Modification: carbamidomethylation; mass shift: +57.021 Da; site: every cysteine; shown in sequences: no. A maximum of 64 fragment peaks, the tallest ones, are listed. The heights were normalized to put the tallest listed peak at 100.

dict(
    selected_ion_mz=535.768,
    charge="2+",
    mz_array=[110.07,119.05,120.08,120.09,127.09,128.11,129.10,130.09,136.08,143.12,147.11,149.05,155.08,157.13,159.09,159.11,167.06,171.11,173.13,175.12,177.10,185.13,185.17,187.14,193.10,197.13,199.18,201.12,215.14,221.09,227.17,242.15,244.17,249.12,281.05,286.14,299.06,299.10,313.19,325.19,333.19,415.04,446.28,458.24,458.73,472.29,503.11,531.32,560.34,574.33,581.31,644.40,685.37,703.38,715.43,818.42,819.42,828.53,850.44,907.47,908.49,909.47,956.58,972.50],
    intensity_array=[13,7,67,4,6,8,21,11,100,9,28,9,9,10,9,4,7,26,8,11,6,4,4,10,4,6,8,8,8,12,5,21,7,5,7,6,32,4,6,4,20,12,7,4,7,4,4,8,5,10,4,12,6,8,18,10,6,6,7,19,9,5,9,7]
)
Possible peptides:
- YGFEGALWK | 99%
Formula: C53H71N11O13 | Calculated monoisotopic mass: 1069.5233 Da | Share of listed intensity explained: 49% | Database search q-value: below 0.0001 | Protein: E3 ubiquitin-protein ligase TRIM71 (TRIM71, Q2Q1W2) | Neutral mass: 1069.521 Da
Identified fragments: 120.08 (F immonium) | 129.10 (y1-H2O) | 130.09 (y1-NH3) | 136.08 (Y immonium) | 147.11 (y1) | 157.13 (internal AL-CO) | 159.09 (W immonium) | 185.13 (internal AL) | 193.10 (a2) | 221.09 (b2) | 242.15 (internal GAL) | 333.19 (y2) | 446.28 (y3) | 574.33 (y5) | 685.37 (y6-H2O) | 703.38 (y6) | 850.44 (y7) | 907.47 (y8)

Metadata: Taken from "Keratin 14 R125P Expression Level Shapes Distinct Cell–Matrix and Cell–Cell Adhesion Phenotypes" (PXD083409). The sample was obtained from Homo sapiens. Experimental condition: material: integrin adhesion complexes from keratinocytes; time: 72 h culture; extract: DTBP-crosslinked integrin adhesion complex isolation, in-gel trypsin digestion. The protease here was trypsin. MS instrument: Q Exactive HF.